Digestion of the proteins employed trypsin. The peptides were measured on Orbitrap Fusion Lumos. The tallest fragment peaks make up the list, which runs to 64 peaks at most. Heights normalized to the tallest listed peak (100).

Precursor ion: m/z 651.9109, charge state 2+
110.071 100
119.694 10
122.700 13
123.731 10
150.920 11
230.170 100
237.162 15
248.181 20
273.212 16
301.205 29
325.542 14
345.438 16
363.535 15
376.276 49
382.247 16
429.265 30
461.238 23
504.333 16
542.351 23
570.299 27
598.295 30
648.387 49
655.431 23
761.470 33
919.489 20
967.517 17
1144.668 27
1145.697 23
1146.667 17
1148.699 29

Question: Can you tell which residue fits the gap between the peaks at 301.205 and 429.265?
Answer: Peak-to-peak difference 128.060; matches glutamine (Q), residue mass 128.059.

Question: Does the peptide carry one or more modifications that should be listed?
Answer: Yes. What should be reported: a TMT 6/10/11-plex tag on the N-terminus and a TMT 6/10/11-plex tag on K8.

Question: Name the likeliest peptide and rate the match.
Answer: (tmt)-AQIIGSQK(tmt)
Reliability: 99%

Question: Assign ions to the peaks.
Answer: 230.17 [intact tag], 273.21 [a1], 301.21 [b1], 376.28 [y1], 429.27 [b2], 504.33 [y2], 542.35 [b3], 648.39 [y4], 655.43 [b4], 761.47 [y5]